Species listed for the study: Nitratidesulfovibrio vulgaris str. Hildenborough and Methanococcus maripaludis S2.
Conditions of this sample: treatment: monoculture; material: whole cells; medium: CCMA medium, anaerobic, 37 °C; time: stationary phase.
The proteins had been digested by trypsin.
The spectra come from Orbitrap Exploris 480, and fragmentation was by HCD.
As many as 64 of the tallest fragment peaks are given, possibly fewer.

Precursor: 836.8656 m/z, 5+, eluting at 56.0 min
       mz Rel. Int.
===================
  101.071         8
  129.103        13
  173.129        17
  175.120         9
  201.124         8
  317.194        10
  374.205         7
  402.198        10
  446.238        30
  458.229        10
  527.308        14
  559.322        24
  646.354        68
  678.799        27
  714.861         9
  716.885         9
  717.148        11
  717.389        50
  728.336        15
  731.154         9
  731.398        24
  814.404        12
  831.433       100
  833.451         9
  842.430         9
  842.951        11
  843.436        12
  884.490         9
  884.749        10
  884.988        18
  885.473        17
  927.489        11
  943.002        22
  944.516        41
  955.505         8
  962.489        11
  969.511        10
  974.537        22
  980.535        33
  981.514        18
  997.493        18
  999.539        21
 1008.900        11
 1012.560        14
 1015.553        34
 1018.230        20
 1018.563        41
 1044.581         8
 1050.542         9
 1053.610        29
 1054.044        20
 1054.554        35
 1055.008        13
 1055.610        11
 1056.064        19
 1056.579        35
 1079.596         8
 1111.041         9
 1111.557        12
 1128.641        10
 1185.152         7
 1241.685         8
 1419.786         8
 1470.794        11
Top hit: SIQELGEESKKINEVTVLIKDVAEQTGLLALNASIEAAR
Confidence: probable
Modified residues: none
Cleavages seen: 17 of 38
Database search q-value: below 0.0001
Source protein: Methyl-accepting chemotaxis protein (MMP0413, Q6M058)
Protein positions: 535-573
Organism: Methanococcus maripaludis
Neutral mass: 4179.292 Da
Residues whose order the peaks leave open: S1-I2, Q3-E4, L5-I12, N13-V15, T16-V17, I19-G27
Annotated peaks:
- immonium Q, 101.071
- a2+, 173.129
- y1+, 175.120
- b2+, 201.124
- y3+, 317.194
- y4+, 446.238
- b4+, 458.229
- y5+, 559.322
- y6+, 646.354
- y7+, 717.389
- y8-NH3+, 814.404
- y8+, 831.433
- precursor-NH3^5, 833.451
- b15++, 842.951
- y9-NH3+, 927.489
- b17++, 943.002
- y9+, 944.516
- b27+++, 980.535
- b18++, 999.539
- y10+, 1015.553
- b28+++, 1018.230
- b28+++ 13C, 1018.563
- b30+++, 1079.596
- y11+, 1128.641
- y35+++, 1241.685
- y27++, 1419.786